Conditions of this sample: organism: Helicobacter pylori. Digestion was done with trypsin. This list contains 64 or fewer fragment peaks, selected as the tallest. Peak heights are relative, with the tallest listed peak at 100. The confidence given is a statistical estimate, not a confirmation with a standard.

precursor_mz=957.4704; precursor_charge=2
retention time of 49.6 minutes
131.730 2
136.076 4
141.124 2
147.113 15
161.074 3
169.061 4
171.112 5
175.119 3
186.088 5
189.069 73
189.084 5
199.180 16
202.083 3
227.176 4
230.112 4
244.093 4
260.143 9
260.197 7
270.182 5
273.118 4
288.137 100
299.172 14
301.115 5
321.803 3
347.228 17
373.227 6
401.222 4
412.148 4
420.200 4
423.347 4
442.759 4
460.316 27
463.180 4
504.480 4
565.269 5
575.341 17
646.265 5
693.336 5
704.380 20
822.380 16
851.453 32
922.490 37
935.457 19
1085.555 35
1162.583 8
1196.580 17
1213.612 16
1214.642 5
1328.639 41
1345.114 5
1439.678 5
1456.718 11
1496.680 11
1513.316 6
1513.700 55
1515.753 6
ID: MGVLGQDQYAFEDLSLK, probability 0.99
PTMs: none
Molecular formula: C85H132N20O28S
Calculated monoisotopic mass: 1912.9241 Da
Precursor error: +1.1 ppm
Intensity explained: 80%
Peak identities: 136.076 is immonium Y; 147.113 is y(1); 161.074 is a(2); 171.112 is internal-LG; 186.088 is internal-GQ; 189.069 is b(2); 244.093 is internal-QD; 260.143 is a(3); 260.197 is y(2); 270.182 is internal-GVL; 288.137 is b(3); 299.172 is internal-LGQ; 301.115 is internal-GQD; 347.228 is y(3); 373.227 is a(4); 401.222 is b(4); 460.316 is y(4); 463.180 is internal-AFED; 575.341 is y(5); 704.380 is y(6); 851.453 is y(7); 922.490 is y(8); 1085.555 is y(9); 1196.580 is y(10)-NH3; 1213.612 is y(10); 1328.639 is y(11); 1439.678 is y(12)-NH3; 1456.718 is y(12); 1496.680 is y(13)-NH3; 1513.700 is y(13)
Apparently also in the isolation window: IIGYENASLGTNSISNANLIEQFNER (3+, m/z 956.48): 175.119 is y(1); 227.176 is b(2); 565.269 is y(4); 693.336 is y(5); 822.380 is y(6); 935.457 is y(7); 1162.583 is y(9)